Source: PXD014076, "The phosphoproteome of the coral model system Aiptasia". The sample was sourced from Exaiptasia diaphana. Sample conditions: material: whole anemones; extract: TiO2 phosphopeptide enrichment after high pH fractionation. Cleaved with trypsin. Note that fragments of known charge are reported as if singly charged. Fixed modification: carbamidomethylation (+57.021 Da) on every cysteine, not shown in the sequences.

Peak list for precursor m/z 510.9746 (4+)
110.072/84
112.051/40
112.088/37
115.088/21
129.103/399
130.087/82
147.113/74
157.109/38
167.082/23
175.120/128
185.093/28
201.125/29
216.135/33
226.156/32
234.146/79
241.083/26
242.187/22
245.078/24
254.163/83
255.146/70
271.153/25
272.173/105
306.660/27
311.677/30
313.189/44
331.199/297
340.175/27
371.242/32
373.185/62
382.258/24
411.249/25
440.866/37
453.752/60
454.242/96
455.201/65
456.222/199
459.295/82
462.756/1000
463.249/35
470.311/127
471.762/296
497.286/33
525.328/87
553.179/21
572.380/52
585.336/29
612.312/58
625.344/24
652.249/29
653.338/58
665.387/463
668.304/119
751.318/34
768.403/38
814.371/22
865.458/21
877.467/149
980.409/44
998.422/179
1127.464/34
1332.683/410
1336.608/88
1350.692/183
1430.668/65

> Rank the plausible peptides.
RPKDDSDS(ph)DEEDIKPSK
Conf.: probable
Could also be: RPKDDS(ph)DSDEEDIKPSK, unlikely

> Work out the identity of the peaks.
112.088 [imm(R-NH3)], 129.103 [y1-H2O], 130.087 [y1-NH3], 147.113 [y1], 216.135 [y2-H2O], 234.146 [y2], 254.163 [b2], 306.660 [b5^2+], 313.189 [y3-H2O], 331.199 [y3], 382.258 [b3], 459.295 [y4], 497.286 [b4], 572.380 [y5], 612.312 [b5], 814.371 [b7], 998.422 [b9-H3PO4], 1127.464 [b10-H3PO4]

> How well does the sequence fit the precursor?
Calculated m/z: 510.9744; error: +0.4 ppm.

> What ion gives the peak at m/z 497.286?
m/z 497.286 is assigned as b4, that is, the first 4 residues (RPKD), charge 1+.

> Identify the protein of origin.
exodeoxyribonuclease III (A0A913X0P6), residues 18 to 34 (not unique: other genes encoding it, 1).

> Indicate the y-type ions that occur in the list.
y1, y2, y3, y4 and y5.